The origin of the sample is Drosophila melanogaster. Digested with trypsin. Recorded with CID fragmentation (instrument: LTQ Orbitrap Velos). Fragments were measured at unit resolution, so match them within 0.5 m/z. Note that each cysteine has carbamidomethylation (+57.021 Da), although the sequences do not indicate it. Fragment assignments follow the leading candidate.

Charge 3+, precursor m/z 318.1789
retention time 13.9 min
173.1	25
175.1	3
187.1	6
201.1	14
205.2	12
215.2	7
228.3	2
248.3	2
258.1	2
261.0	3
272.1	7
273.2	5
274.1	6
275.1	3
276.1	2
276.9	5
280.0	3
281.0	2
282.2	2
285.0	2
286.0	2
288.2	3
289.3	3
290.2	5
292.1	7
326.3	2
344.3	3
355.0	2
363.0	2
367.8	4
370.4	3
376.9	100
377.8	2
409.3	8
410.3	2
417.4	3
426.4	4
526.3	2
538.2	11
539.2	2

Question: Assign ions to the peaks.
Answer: 175.1 y1, 409.3 y3, 205.2 y3++, 538.2 y4, 376.9 y6++, 201.1 b2, 173.1 a2, 274.1 a3, 410.3 y3 isotope, 539.2 y4 isotope

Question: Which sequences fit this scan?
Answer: {"TVTIEPHR": 0.99}

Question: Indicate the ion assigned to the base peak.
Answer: mz=376.9; ion=y6++; description=the last 6 residues (TIEPHR), charge 2+

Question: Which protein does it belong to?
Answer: rRNA 2'-O-methyltransferase fibrillarin (Fib, Q9W1V3), residues 110 to 117.